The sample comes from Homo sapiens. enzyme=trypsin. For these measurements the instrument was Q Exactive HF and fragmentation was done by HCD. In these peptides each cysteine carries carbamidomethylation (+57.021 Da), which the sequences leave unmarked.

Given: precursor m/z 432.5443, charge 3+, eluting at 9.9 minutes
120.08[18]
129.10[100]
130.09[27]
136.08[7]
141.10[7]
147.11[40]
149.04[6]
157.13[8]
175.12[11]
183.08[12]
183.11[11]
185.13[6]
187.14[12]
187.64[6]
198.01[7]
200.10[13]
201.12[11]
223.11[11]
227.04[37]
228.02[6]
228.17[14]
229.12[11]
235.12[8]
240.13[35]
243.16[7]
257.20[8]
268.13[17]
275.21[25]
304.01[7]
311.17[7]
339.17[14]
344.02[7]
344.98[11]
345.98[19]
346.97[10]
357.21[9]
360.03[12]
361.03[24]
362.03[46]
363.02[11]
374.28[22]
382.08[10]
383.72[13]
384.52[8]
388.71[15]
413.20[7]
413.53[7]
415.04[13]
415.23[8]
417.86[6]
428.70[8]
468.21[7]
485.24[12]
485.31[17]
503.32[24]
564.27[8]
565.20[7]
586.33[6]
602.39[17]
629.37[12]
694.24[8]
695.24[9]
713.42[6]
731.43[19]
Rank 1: none found